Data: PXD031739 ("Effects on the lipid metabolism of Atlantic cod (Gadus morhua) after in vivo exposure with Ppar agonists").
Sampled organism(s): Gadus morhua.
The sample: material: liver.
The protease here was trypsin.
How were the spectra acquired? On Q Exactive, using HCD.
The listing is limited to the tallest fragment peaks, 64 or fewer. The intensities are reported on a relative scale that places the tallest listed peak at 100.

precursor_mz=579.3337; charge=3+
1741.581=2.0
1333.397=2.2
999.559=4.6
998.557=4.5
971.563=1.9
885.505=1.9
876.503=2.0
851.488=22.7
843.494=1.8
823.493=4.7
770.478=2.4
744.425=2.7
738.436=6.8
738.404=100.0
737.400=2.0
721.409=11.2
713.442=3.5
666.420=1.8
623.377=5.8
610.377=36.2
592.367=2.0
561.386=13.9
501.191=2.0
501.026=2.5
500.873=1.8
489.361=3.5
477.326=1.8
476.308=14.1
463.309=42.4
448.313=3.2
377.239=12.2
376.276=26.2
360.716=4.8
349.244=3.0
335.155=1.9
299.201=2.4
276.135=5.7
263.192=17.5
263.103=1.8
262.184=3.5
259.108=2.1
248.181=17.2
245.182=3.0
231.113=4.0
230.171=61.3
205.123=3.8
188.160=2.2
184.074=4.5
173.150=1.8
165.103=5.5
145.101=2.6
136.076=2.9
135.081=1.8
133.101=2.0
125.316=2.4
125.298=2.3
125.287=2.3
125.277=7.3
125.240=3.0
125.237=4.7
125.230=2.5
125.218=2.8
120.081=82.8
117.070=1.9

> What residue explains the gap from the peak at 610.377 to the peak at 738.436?
Gap: 128.059 | Match: glutamine (Q) | Residue mass: 128.059

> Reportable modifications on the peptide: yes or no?
Yes, this peptide has a TMT 6/10/11-plex tag on the N-terminus and a TMT 6/10/11-plex tag on K10.

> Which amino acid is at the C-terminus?
It is lysine (K).

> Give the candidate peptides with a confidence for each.
[+229.1629]-FVFDIFQFSK[+229.1629]
Confidence: very strong, 99%
Other candidates: n/a

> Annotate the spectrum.
376.276 -> y1 | 463.309 -> y2 | 610.377 -> y3 | 738.436 -> y4 | 885.505 -> y5 | 377.239 -> b1 | 476.308 -> b2 | 623.377 -> b3 | 738.404 -> b4 | 851.488 -> b5 | 998.557 -> b6 | 592.367 -> y3-H2O | 721.409 -> y4-NH3 | 360.716 -> y4-H2O++ | 349.244 -> a1 | 448.313 -> a2 | 823.493 -> a5 | 263.103 -> int(FD) | 276.135 -> int(FQ) | 120.081 -> imm F | 230.171 -> intact tag | 999.559 -> b6 isotope

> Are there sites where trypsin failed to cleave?
Zero.

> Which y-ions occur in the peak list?
y1, y2, y3, y4 and y5.

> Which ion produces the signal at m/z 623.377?
Identity of m/z 623.377: b3 - the first 3 residues (FVF), charge 1+.